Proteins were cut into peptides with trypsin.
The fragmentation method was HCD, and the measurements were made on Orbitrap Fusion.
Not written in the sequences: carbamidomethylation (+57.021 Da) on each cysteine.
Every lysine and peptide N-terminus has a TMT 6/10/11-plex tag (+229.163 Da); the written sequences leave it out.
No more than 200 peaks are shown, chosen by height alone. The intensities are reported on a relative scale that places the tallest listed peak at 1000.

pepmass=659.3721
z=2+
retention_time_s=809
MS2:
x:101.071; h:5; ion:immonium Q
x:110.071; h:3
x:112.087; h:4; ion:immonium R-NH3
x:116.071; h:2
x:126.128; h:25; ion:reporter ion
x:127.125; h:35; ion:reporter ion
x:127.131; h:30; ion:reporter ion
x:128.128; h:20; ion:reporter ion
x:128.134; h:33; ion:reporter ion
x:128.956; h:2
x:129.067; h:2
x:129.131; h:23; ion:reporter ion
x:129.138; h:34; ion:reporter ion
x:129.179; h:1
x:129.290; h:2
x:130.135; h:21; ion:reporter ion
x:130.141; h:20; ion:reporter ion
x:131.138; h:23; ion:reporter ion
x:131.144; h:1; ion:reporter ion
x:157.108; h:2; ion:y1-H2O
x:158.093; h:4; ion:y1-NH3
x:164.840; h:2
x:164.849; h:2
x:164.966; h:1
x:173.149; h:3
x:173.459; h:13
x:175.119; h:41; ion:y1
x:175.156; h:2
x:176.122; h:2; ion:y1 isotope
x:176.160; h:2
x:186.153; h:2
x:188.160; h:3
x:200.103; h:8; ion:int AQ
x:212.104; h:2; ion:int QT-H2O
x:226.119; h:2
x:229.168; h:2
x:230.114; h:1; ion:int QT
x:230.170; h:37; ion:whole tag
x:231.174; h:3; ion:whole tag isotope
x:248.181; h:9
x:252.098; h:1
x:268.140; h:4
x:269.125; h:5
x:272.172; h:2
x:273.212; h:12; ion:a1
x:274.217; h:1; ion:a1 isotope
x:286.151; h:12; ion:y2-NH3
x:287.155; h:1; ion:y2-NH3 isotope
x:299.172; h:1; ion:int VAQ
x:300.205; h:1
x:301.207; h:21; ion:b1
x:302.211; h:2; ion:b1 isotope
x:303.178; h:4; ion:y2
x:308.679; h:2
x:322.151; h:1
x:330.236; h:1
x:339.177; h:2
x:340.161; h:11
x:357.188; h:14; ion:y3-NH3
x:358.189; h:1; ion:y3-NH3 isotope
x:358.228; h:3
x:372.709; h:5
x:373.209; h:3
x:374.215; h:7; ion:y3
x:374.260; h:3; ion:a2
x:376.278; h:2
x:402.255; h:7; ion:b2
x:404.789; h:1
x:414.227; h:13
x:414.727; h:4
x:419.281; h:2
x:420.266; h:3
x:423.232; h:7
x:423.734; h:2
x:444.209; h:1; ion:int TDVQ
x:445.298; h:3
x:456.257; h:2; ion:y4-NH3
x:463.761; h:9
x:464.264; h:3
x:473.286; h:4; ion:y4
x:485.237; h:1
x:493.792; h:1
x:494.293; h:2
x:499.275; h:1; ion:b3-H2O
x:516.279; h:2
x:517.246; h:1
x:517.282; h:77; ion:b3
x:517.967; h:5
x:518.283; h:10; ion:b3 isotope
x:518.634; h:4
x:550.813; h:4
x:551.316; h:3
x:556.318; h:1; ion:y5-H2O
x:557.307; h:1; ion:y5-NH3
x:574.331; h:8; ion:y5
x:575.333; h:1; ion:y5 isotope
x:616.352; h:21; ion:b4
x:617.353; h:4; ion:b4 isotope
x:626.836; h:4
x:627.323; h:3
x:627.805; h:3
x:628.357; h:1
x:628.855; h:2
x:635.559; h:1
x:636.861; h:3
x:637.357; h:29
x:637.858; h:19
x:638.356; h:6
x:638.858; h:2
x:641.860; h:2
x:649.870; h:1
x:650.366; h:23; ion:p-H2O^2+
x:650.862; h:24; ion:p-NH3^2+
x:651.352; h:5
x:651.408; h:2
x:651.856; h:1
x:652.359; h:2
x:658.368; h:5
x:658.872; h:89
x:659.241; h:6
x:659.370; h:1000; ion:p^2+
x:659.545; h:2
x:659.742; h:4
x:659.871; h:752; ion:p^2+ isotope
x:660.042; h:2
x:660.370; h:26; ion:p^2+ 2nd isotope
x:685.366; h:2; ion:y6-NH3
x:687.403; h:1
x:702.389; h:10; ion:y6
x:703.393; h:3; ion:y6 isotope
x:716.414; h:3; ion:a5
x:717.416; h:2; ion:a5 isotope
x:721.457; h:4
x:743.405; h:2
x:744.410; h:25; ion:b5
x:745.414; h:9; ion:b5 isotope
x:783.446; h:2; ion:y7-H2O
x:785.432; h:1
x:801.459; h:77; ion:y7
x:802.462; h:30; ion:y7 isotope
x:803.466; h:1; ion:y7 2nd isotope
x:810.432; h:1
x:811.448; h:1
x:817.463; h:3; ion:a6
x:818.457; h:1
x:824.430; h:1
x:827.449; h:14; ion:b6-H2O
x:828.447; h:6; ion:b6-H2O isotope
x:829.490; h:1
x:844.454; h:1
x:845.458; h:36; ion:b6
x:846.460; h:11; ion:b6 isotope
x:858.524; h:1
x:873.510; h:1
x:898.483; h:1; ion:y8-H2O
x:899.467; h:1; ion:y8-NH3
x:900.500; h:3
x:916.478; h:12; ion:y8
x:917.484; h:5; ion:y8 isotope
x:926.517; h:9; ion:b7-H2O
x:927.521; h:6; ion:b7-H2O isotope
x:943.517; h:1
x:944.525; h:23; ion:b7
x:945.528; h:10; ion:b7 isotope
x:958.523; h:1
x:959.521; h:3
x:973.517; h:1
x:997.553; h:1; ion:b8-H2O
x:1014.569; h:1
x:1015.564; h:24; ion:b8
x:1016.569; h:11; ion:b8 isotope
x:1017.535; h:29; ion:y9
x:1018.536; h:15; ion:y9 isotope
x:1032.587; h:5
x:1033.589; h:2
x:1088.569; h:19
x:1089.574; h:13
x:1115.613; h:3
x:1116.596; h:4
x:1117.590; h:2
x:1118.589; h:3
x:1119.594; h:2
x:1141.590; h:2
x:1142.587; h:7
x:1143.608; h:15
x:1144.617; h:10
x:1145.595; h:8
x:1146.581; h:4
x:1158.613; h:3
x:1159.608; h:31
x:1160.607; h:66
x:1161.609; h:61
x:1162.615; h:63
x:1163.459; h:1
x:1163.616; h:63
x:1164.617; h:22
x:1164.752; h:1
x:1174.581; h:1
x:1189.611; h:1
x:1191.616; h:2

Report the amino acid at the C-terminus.
Arginine (R).

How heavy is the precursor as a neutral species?
Computed: 1316.730 Da. Method: (m/z − 1.00728) × 2.

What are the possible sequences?
- ATDVQTVAQR (prob. 0.99)

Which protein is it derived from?
Proteasome subunit beta type-3 (PSMB3, P49720), residues 57 to 66.

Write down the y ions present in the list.
y1, y2, y3, y4, y5, y6, y7, y8 and y9.